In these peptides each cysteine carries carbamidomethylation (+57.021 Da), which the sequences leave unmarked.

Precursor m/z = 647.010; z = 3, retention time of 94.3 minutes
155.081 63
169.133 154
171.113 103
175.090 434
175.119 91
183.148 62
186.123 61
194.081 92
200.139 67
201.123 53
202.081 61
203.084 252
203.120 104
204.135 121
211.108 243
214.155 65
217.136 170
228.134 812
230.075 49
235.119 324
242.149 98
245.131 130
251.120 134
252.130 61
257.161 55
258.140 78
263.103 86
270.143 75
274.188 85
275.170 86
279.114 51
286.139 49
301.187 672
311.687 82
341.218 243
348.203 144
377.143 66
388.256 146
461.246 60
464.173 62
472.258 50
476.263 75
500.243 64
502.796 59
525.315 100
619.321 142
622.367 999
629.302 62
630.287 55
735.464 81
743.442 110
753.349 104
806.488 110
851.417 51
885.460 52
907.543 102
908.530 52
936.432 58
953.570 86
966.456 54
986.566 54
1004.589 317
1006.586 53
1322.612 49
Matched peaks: 275.170 (y2 +QK), 388.256 (y3 +I), 525.315 (y4 +H), 622.367 (y5 +P), 311.687 (y5++), 806.488 (y7 +AI), 907.543 (y8 +T), 1004.589 (y9 +P), 502.796 (y9++), 228.134 (b2 +VQ), 341.218 (b3 +L), 472.258 (b4 +M), 619.321 (b5 +F), 257.161 (y2-H2O), 211.108 (b2-NH3), 200.139 (a2), 202.081 (int NS), 214.155 (int QL-CO), 217.136 (int LM-CO), 230.075 (int DN), 235.119 (int PH), 242.149 (int QL), 245.131 (int LM), 251.120 (int MF-CO), 263.103 (int FD), 270.143 (int PTA), 279.114 (int MF), 286.139 (int SPT), 348.203 (int IPH), 377.143 (int FDN), 476.263 (int PHIQ)
Call: VQLMFDNSPTAIPHIQK (99%)
PTMs: none
Elemental formula: C87H139N23O25S
Theoretical neutral mass: 1938.0033 Da
Matched intensity: 59%
Cleavages seen: 11 of 16
Neutral mass: 1938.008 Da
Stretches of unproven order: V1-Q2, D6-S8, A11-I12, Q16-K17

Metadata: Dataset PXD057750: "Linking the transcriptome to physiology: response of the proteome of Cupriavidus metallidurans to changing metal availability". This one is from Cupriavidus metallidurans CH34. The digestion used trypsin. Mass spectrometer: Orbitrap Exploris 480. Fragmentation method: HCD.